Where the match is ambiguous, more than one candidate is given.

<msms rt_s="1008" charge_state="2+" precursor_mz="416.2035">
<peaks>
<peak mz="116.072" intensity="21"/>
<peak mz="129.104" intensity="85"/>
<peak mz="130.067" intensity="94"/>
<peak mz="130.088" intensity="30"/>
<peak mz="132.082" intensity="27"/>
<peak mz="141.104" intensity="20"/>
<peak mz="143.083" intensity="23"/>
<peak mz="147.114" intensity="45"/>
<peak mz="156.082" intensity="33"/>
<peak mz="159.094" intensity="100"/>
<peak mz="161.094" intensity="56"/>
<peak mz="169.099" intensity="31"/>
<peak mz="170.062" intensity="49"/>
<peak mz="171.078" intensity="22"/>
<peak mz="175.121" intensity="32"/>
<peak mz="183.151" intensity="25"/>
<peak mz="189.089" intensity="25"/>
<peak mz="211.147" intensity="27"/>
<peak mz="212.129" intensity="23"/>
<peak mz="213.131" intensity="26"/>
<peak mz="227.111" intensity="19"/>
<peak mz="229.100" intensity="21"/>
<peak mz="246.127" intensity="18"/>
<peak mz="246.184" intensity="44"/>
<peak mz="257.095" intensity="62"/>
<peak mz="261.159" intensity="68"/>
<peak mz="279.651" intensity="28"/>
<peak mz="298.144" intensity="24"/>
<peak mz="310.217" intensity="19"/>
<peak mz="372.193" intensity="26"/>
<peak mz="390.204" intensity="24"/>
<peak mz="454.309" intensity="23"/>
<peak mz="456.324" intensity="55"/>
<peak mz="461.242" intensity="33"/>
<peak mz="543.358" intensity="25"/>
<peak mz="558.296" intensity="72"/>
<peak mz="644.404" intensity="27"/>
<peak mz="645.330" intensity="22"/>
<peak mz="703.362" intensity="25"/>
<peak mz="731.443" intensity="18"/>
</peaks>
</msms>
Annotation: y1 = 147.11; y2 = 261.16; y3 = 390.20; y4 = 461.24; y5 = 558.30; y5^2+ = 279.65; y6 = 645.33; y1-18 = 129.10; y1-17 = 130.09; y3-18 = 372.19; a2 = 246.13; internal PAE = 298.14; Imm-W = 159.09
Sequences that fit:
- WSPAENK	0.99
PTMs: none; Formula: C37H54N10O12; Matched intensity: 40%; Bonds covered: 6 of 6; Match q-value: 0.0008; Source protein: Actin-related protein 2/3 complex subunit (Arpc1, O97182); Location: 108-114; Neutral mass: 830.392 Da; Order not shown by the fragments: none

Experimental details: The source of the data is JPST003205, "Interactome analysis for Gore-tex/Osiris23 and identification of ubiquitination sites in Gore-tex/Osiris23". Taxonomy: Drosophila melanogaster. S2 cells transfected with HA- or Flag-tagged Gox; RIPA lysis; immunoprecipitation with antibody magnetic beads; digestion; nanoLC C18 with LTQ-Orbitrap Velos Pro (CID, experiment 1) or Orbitrap Eclipse with Aurora column (HCD, experiments 2-3), data-dependent. Digestion of the proteins employed trypsin.